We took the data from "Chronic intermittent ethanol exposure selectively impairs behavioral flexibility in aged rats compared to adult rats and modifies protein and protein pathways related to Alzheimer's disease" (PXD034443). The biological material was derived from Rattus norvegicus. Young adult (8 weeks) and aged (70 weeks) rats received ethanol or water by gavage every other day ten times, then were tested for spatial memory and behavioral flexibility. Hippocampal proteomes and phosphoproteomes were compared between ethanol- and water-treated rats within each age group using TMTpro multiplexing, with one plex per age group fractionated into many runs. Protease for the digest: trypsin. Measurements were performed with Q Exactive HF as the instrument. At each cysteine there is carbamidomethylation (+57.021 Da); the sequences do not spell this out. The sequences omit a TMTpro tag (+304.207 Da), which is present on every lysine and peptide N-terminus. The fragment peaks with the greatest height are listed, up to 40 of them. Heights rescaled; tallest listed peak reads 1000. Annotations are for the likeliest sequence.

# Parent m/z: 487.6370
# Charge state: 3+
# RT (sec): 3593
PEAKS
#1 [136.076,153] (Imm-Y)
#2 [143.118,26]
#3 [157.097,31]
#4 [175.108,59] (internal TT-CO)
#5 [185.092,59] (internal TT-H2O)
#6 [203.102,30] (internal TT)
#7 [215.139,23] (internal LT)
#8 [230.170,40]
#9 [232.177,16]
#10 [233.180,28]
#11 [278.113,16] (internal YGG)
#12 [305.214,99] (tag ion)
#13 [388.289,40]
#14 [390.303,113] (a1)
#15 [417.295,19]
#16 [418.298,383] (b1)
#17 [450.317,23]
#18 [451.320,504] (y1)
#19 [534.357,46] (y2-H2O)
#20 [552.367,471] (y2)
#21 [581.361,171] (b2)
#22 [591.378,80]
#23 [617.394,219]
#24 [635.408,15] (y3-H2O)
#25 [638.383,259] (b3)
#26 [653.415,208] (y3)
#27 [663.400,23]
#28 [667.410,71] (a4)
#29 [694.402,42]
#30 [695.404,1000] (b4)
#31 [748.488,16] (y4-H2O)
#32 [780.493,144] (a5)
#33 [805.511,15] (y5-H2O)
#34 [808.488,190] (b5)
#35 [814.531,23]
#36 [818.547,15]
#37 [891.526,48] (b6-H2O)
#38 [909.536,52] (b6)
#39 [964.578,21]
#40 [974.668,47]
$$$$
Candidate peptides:
- IYGGLTTK	confident, 99%
Theoretical neutral mass: 1459.8896 Da
Precursor error: -0.3 ppm
Backbone bonds with an ion: 7 of 7
Protein: Programmed cell death 6-interacting protein (Pdcd6ip, Q9QZA2)
Order not shown by the fragments: none